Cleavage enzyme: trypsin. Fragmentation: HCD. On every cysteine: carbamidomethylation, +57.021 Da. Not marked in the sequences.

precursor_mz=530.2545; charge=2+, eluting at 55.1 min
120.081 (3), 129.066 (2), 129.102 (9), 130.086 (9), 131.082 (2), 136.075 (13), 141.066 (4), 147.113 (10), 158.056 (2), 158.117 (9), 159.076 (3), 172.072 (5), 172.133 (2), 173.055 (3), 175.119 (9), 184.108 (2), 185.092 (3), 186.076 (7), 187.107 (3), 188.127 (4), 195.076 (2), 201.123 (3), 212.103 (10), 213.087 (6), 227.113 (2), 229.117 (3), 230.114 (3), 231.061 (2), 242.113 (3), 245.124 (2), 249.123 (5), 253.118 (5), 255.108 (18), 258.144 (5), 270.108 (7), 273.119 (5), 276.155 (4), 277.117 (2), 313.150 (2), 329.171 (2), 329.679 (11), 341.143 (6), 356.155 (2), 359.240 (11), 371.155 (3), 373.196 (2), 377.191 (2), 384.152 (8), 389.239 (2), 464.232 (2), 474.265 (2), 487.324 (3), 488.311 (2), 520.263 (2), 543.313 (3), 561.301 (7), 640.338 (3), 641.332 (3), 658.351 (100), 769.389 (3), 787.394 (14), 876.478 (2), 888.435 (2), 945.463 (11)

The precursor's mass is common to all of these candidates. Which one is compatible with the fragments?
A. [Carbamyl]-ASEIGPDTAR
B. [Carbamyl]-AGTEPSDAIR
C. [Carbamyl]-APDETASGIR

B, namely [Carbamyl]-AGTEPSDAIR. Counting the matched b and y ions gives 2 for A, 11 for B and 3 for C.

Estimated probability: 99%
Fragment annotation:
* 175.119 = y1
* 359.240 = y3
* 474.265 = y4
* 561.301 = y5
* 658.351 = y6
* 329.679 = y6^2+
* 787.394 = y7
* 888.435 = y8
* 945.463 = y9
* 172.072 = b2
* 273.119 = b3
* 640.338 = y6-H2O
* 769.389 = y7-H2O
* 464.232 = y9-H2O^2+
* 255.108 = b3-H2O
* 384.152 = b4-H2O
* 245.124 = a3
* 131.082 = internal GT-CO
* 141.066 = internal GT-H2O
* 159.076 = internal GT
* 185.092 = internal PS
* 371.155 = internal PSDA